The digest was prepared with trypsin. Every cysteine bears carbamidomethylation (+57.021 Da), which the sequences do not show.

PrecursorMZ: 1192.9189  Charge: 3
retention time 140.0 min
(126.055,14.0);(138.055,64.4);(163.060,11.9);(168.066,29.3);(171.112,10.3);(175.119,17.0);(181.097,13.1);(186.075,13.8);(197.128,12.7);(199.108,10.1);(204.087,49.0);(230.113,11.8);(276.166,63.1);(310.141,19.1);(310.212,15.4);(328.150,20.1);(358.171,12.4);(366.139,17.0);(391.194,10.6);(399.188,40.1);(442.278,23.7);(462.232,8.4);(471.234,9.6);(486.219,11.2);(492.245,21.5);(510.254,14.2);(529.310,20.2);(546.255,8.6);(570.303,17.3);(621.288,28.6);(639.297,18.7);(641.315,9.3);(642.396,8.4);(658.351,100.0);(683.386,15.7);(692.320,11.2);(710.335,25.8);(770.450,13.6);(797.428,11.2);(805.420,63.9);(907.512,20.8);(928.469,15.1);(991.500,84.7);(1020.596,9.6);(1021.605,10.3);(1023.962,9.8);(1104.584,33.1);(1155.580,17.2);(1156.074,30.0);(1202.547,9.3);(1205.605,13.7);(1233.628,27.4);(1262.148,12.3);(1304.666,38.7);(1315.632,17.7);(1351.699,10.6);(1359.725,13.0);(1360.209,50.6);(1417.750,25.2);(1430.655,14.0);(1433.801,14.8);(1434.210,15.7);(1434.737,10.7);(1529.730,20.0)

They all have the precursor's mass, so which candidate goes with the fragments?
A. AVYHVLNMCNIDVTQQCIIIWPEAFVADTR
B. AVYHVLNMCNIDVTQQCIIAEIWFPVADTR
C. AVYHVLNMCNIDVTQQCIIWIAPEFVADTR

The answer is B. b and y ions matched: 17 for A, 22 for B and 17 for C.

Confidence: very strong, 99%
Assignments: 171.112 -> b2; 175.119 -> y1; 197.128 -> int(PV); 230.113 -> int(TQ); 276.166 -> y2; 358.171 -> int(TQQ); 391.194 -> y3; 462.232 -> y4; 471.234 -> b4; 570.303 -> b5; 658.351 -> y6; 683.386 -> b6; 797.428 -> b7; 805.420 -> y7; 928.469 -> b8; 991.500 -> y8; 1023.962 -> b17^2; 1104.584 -> y9; 1202.547 -> b10; 1233.628 -> y10; 1304.666 -> y11; 1315.632 -> b11; 1417.750 -> y12; 1430.655 -> b12; 1529.730 -> b13